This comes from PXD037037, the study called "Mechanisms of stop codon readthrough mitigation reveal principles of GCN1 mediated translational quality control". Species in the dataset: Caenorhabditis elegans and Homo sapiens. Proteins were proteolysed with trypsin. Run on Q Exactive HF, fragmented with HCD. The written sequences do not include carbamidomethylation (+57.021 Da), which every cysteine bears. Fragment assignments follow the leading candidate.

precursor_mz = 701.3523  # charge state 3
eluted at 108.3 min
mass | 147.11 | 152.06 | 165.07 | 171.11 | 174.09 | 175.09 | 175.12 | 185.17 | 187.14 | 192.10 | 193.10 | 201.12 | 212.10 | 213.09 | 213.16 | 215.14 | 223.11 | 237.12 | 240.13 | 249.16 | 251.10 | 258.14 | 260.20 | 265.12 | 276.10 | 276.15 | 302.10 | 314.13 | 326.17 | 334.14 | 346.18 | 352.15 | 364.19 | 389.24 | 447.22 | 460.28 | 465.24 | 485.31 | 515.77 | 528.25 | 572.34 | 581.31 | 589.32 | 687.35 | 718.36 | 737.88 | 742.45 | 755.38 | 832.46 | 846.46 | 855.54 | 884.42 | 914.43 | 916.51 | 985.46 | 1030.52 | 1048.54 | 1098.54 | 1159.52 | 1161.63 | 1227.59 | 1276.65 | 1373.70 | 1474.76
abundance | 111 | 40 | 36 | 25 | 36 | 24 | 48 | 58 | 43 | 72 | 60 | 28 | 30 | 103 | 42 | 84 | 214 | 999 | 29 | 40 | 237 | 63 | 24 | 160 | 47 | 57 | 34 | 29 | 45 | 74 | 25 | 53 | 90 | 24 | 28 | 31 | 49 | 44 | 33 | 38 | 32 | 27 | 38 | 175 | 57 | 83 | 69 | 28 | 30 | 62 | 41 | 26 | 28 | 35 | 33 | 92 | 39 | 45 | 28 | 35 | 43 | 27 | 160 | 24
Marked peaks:
y1	147.11
y2	276.15
y3	389.24
y4	460.28
y5	589.32
y6	718.36
y7	846.46
y8	1048.54
y9	1161.63
y9 2+	581.31
y10	1276.65
y11	1373.70
y11 2+	687.35
y12	1474.76
y12 2+	737.88
b2	265.12
b3	352.15
y2-H2O	258.14
y8-H2O	1030.52
y8-H2O 2+	515.77
b3-H2O	334.14
a2	237.12
internal LT-CO	187.14
internal PD	213.09
internal LT	215.14
internal YS-CO	223.11
internal YS	251.10
internal TPD	314.13
internal PDL	326.17
internal SYL-H2O	346.18
internal SYL	364.19
internal SYLT	465.24
internal PDLW(+15.99)	528.25
Best hit: TYSYLTPDLW(+15.99)KEEALEK
Certainty: good
Molecular formula: C97H144N20O32; Calculated mass: 2101.0256 Da; Bond coverage: 14 of 16; Protein: Small ribosomal subunit protein uS5 (rps-2, P51403); Protein's organism: Caenorhabditis elegans; Stretches of unproven order: T1-Y2, Y4-L5